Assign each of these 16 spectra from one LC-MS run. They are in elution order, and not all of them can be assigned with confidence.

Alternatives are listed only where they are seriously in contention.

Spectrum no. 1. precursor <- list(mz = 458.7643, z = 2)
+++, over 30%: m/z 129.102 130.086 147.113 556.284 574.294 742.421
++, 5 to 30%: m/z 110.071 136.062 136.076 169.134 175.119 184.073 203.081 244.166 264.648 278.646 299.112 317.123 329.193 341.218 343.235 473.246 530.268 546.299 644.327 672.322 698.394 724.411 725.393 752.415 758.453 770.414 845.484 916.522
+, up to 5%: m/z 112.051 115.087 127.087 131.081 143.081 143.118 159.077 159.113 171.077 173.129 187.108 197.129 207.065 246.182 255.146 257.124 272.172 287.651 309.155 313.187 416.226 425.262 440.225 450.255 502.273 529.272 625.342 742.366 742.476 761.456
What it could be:
  RTGTGTPVK (probable, 90%)
Annotation:
y1-H2O	129.10
y1-NH3	130.09
int(TG-CO)	131.08
y1	147.11
int(TG)	159.08
int(PV-CO)	169.13
int(PV)	197.13
y2	246.18
b6-H2O²⁺	278.65
b6²⁺	287.65
y3	343.24
b4	416.23
parent-NH3²⁺	450.26
b5	473.25
a6	546.30
b6-H2O	556.28
b6	574.29
a8	742.42
b8	770.41
parent	916.52

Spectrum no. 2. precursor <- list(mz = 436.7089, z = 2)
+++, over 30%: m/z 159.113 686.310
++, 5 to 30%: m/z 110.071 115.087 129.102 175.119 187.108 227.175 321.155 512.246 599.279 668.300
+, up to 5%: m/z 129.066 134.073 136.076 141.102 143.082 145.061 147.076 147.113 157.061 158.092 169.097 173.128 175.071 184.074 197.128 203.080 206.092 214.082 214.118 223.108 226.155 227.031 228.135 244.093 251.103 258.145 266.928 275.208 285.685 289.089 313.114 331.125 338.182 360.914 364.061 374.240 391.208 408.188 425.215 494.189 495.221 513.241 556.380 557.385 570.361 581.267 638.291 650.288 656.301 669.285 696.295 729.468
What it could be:
  SVSSSSYR (confident, 98%)
Annotation:
imm(Y)	136.08
int(SS-CO)	147.08
int(SS-H2O)	157.06
y1-NH3	158.09
a2	159.11
b2-H2O	169.10
int(SS)	175.07
y1	175.12
b2	187.11
int(SY-CO)	223.11
int(SY)	251.10
y2-NH3	321.16
y2	338.18
y3-NH3	408.19
y3	425.22
y4-NH3	495.22
y4	512.25
y5-H2O	581.27
y5	599.28
y6-H2O	668.30
y6-NH3	669.29
y6	686.31

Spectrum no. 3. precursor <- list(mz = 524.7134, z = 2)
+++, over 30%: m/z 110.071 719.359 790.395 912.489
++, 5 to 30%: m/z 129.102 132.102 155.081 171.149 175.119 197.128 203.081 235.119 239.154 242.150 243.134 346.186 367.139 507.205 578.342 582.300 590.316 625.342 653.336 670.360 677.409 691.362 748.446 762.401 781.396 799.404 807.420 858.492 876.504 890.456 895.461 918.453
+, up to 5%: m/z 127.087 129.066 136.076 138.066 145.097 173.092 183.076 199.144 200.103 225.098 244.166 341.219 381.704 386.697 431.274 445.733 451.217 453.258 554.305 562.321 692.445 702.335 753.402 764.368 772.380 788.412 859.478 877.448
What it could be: unassigned
Seems to contain ions of: ATQAVFQKR/2 at m/z 524.80, with b2 173.09, y1 175.12, y3 431.27, y4 578.34, y5 677.41, y6 748.45, y7 876.50

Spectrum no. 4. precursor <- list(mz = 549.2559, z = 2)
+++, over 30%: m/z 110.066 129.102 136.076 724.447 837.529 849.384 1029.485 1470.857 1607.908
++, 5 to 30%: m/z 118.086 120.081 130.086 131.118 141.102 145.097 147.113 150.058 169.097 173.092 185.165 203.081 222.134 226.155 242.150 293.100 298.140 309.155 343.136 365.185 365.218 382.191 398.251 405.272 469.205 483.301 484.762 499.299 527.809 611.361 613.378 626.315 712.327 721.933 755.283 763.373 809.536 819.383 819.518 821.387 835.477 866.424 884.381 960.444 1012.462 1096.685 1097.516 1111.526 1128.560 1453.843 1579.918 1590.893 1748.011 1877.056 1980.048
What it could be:
  HPREAEEVM (unlikely, 30%)
  none of these (likely, 70%)
Annotation:
y1	150.06
a7	821.39
b7	849.38
y8	960.44

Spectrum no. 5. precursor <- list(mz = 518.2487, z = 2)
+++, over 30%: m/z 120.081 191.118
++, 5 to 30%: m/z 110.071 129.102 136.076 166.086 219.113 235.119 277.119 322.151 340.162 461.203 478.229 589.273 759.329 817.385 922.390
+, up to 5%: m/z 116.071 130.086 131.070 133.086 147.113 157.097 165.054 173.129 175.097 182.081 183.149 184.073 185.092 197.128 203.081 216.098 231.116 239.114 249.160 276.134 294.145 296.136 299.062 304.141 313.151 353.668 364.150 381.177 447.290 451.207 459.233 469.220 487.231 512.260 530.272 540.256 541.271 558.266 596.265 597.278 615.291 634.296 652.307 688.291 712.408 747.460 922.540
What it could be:
  AFTTHPSQF (confident, 98%)
Annotation:
imm(H)	110.07
imm(F)	120.08
int(PS-CO)	157.10
y1	166.09
int(PS)	185.09
a2	191.12
int(SQ)	216.10
b2	219.11
int(HP)	235.12
int(TH)	239.11
y2-H2O	276.13
y2-NH3	277.12
y2	294.15
int(HPS-H2O)	304.14
int(PSQ)	313.15
int(HPS)	322.15
int(TTH)	340.16
y3-NH3	364.15
y3	381.18
y4-NH3	461.20
y4	478.23
int(FTTH)	487.23
a5	530.27
b5-H2O	540.26
b5	558.27
y5-H2O	597.28
y5	615.29
y7	817.39

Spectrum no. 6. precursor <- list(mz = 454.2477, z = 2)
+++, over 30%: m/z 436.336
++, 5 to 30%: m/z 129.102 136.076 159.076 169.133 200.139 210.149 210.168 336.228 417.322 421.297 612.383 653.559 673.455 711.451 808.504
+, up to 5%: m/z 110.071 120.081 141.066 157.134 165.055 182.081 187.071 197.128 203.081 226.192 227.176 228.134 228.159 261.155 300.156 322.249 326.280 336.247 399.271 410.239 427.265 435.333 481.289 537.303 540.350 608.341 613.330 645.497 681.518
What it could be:
  DALAKNLY (likely, 70%)
  DALAKNIY (unlikely, 15%)
  none of these (unlikely, 15%)
These differ only by I and L, which have the same mass.
Annotation (first sequence):
imm(Y)	136.08
a2	159.08
y1	182.08
b2	187.07
b3	300.16
y4	537.30
y5	608.34
b6	613.33

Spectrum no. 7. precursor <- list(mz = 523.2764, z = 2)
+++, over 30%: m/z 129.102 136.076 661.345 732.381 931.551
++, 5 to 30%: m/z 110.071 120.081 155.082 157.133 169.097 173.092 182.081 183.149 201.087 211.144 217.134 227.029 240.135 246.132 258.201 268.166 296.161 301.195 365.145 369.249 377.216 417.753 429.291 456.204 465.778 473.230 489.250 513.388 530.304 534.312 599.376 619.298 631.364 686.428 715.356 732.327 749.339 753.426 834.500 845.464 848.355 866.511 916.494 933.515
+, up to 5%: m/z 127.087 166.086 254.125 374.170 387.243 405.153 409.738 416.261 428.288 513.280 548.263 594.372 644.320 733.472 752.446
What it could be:
  EAIAMNRQL (confident, 99%)
Annotation:
a2	173.09
b2	201.09
b3-H2O	296.16
y3	416.26
int(AMNR)	473.23
y4-NH3	513.28
y4	530.30
y5-NH3	644.32
y5	661.35
y6-NH3	715.36
y6	732.38
y7	845.46
y8	916.49

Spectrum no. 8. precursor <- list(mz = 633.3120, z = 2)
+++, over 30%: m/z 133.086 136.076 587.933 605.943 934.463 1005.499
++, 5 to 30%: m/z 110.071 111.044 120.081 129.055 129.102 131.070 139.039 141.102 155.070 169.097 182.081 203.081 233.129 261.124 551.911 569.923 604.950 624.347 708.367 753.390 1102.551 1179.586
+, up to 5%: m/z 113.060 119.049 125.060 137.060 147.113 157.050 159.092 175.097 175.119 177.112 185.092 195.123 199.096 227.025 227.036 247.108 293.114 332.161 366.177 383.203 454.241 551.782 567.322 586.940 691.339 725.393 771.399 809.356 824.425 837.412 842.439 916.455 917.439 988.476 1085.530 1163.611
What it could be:
  YPAPERLQEY (confident, 98%)
Annotation:
imm(Y)	136.08
int(PA-CO)	141.10
int(PA)	169.10
y1	182.08
a2	233.13
b2	261.12
y2-H2O	293.11
b3	332.16
int(PER)	383.20
int(APER)	454.24
y9²⁺	551.78
int(PERLQ)	624.35
y5-NH3	691.34
y5	708.37
int(PERLQE)	753.39
y6	837.41
y7-H2O	916.46
y7-NH3	917.44
y7	934.46
y8-NH3	988.48
y8	1005.50
y9-NH3	1085.53
y9	1102.55

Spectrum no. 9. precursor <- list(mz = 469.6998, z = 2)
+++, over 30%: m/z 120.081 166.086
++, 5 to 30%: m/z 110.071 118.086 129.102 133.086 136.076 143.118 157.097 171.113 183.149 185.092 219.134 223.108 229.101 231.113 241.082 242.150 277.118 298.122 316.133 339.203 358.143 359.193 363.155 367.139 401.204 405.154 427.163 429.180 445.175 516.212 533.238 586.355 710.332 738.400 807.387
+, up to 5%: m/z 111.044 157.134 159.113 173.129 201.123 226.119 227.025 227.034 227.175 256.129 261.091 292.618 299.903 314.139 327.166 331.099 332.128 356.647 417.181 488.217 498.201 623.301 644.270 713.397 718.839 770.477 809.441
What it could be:
  SPMEAQEF (probable, 95%)
Annotation:
imm(F)	120.08
a2	157.10
y1	166.09
b2	185.09
int(PM)	229.10
int(ME)	261.09
y2-H2O	277.12
b3-H2O	298.12
b3	316.13
int(MEA)	332.13
int(PME)	358.14
a4	417.18
b4-H2O	427.16
int(PMEA)	429.18
b4	445.18
a5	488.22
b5-H2O	498.20
b5	516.21
b6	644.27

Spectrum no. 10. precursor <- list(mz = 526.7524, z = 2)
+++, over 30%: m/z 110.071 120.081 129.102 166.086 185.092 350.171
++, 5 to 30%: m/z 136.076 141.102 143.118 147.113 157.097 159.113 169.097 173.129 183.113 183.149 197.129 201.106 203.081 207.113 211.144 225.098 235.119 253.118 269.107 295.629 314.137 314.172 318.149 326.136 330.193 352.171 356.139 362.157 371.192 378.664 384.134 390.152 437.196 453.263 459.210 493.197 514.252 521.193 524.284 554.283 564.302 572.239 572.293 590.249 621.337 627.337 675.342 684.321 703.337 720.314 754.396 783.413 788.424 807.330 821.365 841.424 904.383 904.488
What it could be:
  LPHSHMPSF (probable, 85%)
  none of these (unlikely, 15%)
Annotation:
imm(H)	110.07
imm(F)	120.08
y1	166.09
a2	183.15
b2	211.14
y2	253.12
b3-H2O	330.19
y3	350.17
b6²⁺	352.17
int(SHM)	356.14
int(HSH)	362.16
int(PHSH)	459.21
int(HSHM)	493.20
b5-H2O	554.28
b5	572.29
int(PHSHM)	590.25
a6	675.34
b6	703.34

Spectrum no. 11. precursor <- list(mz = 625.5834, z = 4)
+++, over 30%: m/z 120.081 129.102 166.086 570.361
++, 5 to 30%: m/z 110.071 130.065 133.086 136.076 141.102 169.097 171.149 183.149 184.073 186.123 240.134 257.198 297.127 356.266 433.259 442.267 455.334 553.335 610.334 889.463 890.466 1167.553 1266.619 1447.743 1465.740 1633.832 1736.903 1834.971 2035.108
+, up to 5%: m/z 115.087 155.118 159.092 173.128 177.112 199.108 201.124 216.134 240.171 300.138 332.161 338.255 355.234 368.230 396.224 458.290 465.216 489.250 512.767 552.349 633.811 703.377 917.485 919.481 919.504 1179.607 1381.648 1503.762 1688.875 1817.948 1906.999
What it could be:
  KKVVDPFSKKDWYDVKAPAMF (probable, 90%)
Annotation:
imm(F)	120.08
b2²⁺	129.10
imm(Y)	136.08
int(AP-CO)	141.10
imm(W)	159.09
y1	166.09
int(AP)	169.10
int(SK)	216.13
int(APA)	240.13
b2-NH3	240.17
b2	257.20
y2	297.13
int(PAM)	300.14
int(PFS)	332.16
b3-H2O	338.26
b3	356.27
int(KAPA)	368.23
int(KVVD)	442.27
b4	455.33
y4	465.22
b5-H2O	552.35
b5-NH3	553.34
b5	570.36
int(PFSKKD)	703.38
b14	1736.90
b15-H2O	1817.95
b17	2035.11

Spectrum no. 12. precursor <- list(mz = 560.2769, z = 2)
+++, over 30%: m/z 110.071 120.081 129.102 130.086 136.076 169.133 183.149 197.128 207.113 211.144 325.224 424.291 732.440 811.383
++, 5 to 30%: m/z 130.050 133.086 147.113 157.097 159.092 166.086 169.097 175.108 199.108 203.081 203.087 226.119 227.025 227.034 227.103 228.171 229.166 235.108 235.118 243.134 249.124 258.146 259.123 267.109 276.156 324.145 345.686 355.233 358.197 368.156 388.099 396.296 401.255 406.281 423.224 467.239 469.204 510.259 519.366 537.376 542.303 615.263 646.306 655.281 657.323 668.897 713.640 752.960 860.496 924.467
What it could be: unassigned

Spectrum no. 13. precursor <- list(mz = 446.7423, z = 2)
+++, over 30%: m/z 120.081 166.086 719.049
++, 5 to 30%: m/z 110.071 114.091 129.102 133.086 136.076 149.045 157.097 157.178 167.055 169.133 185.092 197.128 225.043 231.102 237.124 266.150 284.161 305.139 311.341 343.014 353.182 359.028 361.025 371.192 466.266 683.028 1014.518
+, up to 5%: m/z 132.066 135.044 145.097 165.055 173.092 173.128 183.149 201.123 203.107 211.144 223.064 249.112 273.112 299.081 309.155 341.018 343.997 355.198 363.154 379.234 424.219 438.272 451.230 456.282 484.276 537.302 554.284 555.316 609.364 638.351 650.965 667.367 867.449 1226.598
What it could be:
  SPVSIATAF (confident, 98%)
Annotation:
imm(F)	120.08
int(AT-CO)	145.10
a2	157.10
y1	166.09
int(PV-CO)	169.13
int(AT)	173.09
int(SI-CO)	173.13
b2	185.09
int(PV)	197.13
int(SI)	201.12
y2	237.12
b3-H2O	266.15
b3	284.16
b4-H2O	353.18
b4	371.19
a5	456.28
b5-H2O	466.27
b5	484.28
b6-H2O	537.30
b6	555.32
b7-H2O	638.35

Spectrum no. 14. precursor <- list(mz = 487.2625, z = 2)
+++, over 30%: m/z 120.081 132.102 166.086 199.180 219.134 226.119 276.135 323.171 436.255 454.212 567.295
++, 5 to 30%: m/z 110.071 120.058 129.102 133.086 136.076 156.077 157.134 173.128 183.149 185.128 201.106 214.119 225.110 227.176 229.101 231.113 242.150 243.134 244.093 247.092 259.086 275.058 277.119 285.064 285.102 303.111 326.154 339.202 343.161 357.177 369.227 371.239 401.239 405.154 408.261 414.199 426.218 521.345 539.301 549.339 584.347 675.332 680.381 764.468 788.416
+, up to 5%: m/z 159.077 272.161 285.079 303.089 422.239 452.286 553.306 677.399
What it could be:
  MPPQIIQF (probable, 95%)
Annotation:
imm(F)	120.08
y1	166.09
a2	201.11
b2	229.10
y2-H2O	276.14
y2-NH3	277.12
int(PPQ)	323.17
b3	326.15
int(PQI)	339.20
a4	426.22
int(PPQI)	436.26
int(PQII)	452.29
b4	454.21
a5	539.30
int(PPQII)	549.34
b5	567.30
int(PPQIIQ)	677.40
b6	680.38

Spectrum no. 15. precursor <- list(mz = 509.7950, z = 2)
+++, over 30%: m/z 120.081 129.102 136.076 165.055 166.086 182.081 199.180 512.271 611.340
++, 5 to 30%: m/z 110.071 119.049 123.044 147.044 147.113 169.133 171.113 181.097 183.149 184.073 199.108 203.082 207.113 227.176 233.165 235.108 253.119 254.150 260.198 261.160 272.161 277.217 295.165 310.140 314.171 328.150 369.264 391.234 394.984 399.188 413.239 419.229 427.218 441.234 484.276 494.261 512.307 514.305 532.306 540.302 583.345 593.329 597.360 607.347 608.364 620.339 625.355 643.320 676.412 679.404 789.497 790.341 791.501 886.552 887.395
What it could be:
  VPTELALLY (probable, 95%)
Annotation:
imm(Y)	136.08
a2	169.13
y1	182.08
y2	295.17
int(PTE-H2O)	310.14
int(ELA)	314.17
int(PTE)	328.15
b4	427.22
int(PTEL)	441.23
int(PTELA)	512.27
a5	512.31
b5	540.30
a6	583.35
b6-H2O	593.33
b6	611.34
int(PTELAL)	625.36

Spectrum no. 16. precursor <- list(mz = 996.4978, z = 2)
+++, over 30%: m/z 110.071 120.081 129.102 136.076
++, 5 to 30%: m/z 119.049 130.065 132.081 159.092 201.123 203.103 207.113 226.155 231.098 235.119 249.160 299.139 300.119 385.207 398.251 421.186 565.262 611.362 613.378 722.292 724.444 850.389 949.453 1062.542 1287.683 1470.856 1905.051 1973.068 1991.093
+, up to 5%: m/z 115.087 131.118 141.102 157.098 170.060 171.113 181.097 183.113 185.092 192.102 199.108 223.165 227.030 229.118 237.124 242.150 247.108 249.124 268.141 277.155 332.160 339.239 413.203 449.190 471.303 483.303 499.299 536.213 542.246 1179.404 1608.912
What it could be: no confident match

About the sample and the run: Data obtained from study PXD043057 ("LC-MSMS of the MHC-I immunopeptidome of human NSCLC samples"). Biological source: Homo sapiens. Recorded for this sample: material: lung tumor tissue; clinical group: non-small cell lung carcinoma; extract: MHC class I immunoprecipitation (W6/32), eluted peptides. No protease was used to prepare these peptides. Source instrument: orbitrap.